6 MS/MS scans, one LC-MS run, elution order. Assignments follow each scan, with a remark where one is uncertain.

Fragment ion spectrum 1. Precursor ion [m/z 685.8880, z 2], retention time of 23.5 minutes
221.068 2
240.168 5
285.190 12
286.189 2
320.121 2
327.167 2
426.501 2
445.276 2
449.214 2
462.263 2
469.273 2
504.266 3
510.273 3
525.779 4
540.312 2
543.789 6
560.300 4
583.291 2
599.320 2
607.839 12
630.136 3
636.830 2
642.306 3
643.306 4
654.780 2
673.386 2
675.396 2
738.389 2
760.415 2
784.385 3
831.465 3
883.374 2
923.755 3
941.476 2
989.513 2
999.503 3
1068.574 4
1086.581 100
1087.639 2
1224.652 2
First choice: no reliable match
Observed mass: 1369.761 Da

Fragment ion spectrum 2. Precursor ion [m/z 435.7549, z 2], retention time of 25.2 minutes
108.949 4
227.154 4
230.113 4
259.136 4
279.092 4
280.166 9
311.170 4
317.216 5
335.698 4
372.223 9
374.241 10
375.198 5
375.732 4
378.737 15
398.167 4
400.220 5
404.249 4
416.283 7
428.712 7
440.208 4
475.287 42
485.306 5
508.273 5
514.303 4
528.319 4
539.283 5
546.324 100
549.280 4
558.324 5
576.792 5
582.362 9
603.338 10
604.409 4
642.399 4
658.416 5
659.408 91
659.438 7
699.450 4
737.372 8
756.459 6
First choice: (cam)-GPLATGGIK [good, 90%]
Precursor mass error: -2.1 ppm | Observed mass: 869.495 Da
Ion assignments: [(317.22, "y3"), (374.24, "y4"), (475.29, "y5"), (546.32, "y6"), (659.41, "y7"), (756.46, "y8"), (378.74, "y8 2+"), (528.32, "y6-H2O"), (230.11, "internal ATG")]

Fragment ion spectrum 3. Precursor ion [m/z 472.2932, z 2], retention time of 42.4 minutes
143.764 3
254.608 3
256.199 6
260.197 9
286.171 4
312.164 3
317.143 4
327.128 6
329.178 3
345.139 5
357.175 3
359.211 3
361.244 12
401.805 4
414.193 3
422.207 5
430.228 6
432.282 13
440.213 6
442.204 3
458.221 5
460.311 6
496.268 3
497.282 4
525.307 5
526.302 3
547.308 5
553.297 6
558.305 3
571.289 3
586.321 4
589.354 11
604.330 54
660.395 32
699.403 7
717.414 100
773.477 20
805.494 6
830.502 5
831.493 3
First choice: (cam)-LLAEVTLK [fair, 75%]
Observed mass: 942.572 Da
Ion assignments: [(260.20, "y2"), (361.24, "y3"), (460.31, "y4"), (589.35, "y5"), (660.40, "y6"), (773.48, "y7"), (256.20, "a2")]

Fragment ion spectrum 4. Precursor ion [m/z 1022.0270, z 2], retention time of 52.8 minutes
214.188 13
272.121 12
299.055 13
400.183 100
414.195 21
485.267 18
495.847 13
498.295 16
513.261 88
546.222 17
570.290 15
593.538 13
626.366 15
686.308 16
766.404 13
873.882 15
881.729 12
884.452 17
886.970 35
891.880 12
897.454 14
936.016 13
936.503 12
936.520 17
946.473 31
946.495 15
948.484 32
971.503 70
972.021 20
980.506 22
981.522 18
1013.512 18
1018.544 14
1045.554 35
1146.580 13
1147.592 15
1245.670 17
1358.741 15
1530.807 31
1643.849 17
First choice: (cam)-DVQIGDIVTVGEC(cam)RPLSK [good, 90%]
Precursor mass error: -3.5 ppm | Observed mass: 2042.039 Da
Ion assignments: [(946.47, "y8"), (1045.55, "y9"), (1146.58, "y10"), (1245.67, "y11"), (1358.74, "y12"), (1530.81, "y14"), (1643.85, "y15"), (936.02, "y17 2+"), (272.12, "b2"), (400.18, "b3"), (513.26, "b4"), (570.29, "b5"), (897.45, "b8"), (980.51, "b9-H2O"), (485.27, "a4"), (1013.51, "precursor-NH3 2+"), (414.20, "internal QIGD"), (936.52, "y17 2+ isotope"), (1147.59, "y10 isotope")]

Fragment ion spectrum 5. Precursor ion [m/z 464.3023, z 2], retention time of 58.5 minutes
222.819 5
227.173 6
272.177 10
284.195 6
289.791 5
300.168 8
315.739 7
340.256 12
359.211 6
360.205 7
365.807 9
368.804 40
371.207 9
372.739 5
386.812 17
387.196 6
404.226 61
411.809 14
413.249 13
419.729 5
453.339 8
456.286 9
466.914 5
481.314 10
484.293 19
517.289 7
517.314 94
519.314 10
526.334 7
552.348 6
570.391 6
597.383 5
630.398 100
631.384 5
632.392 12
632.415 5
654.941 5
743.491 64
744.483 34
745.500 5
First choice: ALIIIWAK [tentative, 40%]; alternatively (cam)-GIGKAIALK [speculative, 20%]
Observed mass: 926.590 Da
Ion assignments, taking the likeliest candidate: [(404.23, "y3"), (517.31, "y4"), (630.40, "y5"), (743.49, "y6"), (387.20, "y3-NH3"), (272.18, "internal IW-CO"), (300.17, "internal IW"), (371.21, "internal IWA"), (484.29, "internal IIWA")]

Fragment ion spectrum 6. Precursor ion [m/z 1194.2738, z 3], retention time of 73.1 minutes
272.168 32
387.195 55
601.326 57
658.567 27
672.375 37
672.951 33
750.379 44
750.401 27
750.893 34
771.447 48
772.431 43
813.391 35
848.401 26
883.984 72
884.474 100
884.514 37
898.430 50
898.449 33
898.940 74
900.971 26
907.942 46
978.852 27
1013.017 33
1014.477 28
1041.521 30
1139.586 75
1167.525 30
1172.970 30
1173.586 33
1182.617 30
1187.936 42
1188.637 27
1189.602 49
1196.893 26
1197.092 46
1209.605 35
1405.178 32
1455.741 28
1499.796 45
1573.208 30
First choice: SLTAGWHVELDPFTASTPLGPVDFGNVVATLDPR as its M+1 isotope [fair, 65%]
Observed mass: 3579.800 Da (M+1 peak)
Ion assignments: [(272.17, "y2"), (387.20, "y3"), (601.33, "y5"), (672.38, "y6"), (771.45, "y7"), (1188.64, "y11"), (1499.80, "y14"), (750.40, "y14 2+"), (883.98, "y17 2+"), (1209.61, "b11"), (813.39, "b15 2+"), (1405.18, "b27 2+"), (898.43, "b17-H2O 2+"), (1187.94, "precursor-H2O 3+"), (898.94, "b17-H2O 2+ isotope")]

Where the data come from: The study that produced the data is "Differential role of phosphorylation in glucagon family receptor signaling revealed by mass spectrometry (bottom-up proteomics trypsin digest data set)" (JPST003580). The sample material stems from Homo sapiens. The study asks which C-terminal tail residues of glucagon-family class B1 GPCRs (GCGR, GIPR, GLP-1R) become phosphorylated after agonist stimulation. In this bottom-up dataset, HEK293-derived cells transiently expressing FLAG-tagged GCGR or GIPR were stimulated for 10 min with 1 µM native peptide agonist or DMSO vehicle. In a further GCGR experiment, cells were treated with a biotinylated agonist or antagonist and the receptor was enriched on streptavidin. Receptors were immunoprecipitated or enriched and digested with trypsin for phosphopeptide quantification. Experimental condition: strain: FreeStyle 293-F; material: cells; treatment: vehicle (DMSO); time: 10 min. Protease for the digest: trypsin.